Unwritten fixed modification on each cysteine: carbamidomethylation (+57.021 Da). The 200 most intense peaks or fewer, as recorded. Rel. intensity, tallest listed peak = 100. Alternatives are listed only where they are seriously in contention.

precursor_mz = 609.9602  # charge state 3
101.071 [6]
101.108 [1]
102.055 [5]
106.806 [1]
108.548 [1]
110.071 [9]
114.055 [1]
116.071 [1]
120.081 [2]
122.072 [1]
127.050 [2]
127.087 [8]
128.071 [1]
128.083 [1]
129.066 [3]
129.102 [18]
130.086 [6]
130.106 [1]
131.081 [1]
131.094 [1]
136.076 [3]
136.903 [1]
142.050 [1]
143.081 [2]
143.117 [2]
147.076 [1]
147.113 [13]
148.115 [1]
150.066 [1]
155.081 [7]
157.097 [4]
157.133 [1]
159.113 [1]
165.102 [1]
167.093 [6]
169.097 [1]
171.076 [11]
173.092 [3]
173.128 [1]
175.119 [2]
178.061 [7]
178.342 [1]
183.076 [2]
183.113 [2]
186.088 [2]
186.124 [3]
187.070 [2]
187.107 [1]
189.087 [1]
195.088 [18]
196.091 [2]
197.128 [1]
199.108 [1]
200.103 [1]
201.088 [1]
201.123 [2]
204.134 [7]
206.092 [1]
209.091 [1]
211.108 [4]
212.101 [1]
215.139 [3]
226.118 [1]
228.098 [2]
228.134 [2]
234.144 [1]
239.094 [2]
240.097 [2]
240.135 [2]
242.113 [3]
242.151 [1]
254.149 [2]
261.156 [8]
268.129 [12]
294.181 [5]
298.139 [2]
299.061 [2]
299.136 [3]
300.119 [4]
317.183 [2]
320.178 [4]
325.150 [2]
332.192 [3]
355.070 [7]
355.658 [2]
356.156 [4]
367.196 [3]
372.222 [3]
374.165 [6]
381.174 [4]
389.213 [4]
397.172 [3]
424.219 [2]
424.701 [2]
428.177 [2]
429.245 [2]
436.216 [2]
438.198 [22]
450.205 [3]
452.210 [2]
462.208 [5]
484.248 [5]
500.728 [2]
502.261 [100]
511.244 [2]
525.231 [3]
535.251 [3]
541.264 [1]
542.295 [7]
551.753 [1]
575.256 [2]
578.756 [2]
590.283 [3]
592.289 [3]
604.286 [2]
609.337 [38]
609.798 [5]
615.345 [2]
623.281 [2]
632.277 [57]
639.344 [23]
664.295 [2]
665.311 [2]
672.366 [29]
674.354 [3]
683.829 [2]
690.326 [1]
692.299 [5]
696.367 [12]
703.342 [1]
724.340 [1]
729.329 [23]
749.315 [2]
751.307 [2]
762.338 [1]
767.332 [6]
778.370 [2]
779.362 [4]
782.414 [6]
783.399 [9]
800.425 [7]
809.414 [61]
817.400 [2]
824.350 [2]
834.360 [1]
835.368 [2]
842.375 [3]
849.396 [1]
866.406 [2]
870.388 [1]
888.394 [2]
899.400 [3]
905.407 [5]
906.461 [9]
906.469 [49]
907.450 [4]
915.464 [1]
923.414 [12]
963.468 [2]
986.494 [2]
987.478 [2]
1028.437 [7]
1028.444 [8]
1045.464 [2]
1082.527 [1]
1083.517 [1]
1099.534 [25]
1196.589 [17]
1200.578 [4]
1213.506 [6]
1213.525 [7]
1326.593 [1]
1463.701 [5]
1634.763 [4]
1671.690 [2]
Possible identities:
  GHP[+15.9949]GPP[+15.9949]GPP[+15.9949]GEQGLP[+15.9949]GAGGK [moderate, 70%]
Measured neutral mass: 1826.859 Da
Interpreted peaks:
101.071	Q immonium
101.108	K immonium
102.055	E immonium
110.071	H immonium
127.087	int. GP-CO
129.066	int. GA
129.102	y1-H2O
130.086	y1-NH3
130.106	y1-H2O isotope
131.081	y3^2
143.081	int. P[+15.9949]G-CO
147.113	y1
148.115	y1 isotope
155.081	int. GP
167.093	a2
171.076	int. P[+15.9949]G
183.113	int. PP[+15.9949]-CO
186.088	int. QG
186.124	y2-H2O
187.070	int. GE
187.107	y2-NH3
195.088	b2
196.091	b2 isotope
204.134	y2
211.108	int. PP[+15.9949]
242.113	int. P[+15.9949]GA
261.156	y3
268.129	int. P[+15.9949]GP
299.136	int. P[+15.9949]GAG
300.119	int. P[+15.9949]GE
325.150	int. GPP[+15.9949]G
332.192	y4
356.156	int. P[+15.9949]GAGG
381.174	int. P[+15.9949]GPP[+15.9949]
389.213	y5
397.172	int. PP[+15.9949]GE
428.177	int. P[+15.9949]GEQ
438.198	int. P[+15.9949]GPP[+15.9949]G
450.205	b10^2
462.208	b5
502.261	y6
525.231	int. PP[+15.9949]GEQ
535.251	int. P[+15.9949]GPP[+15.9949]GP
541.264	y12-H2O^2
575.256	b6
578.756	b12^2
590.283	y13-NH3^2
604.286	prec-NH3^3
615.345	y7
632.277	b7
672.366	y8
683.829	y15^2
729.329	b8
783.399	y9-NH3
800.425	y9
817.400	y18^2
842.375	b9
899.400	b10
986.494	y11
1028.444	b11
1099.534	y12
1196.589	y13
1213.525	b13
1326.593	b14
1463.701	y16

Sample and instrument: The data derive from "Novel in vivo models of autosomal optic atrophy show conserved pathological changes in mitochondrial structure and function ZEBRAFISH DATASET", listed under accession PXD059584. The biological source of the sample is Danio rerio. Sample details: material: larval heads. Enzyme: trypsin. Recorded on Q Exactive. These are deconvoluted peaks, so an ion of higher charge, the precursor included, can appear at its 1+ m/z.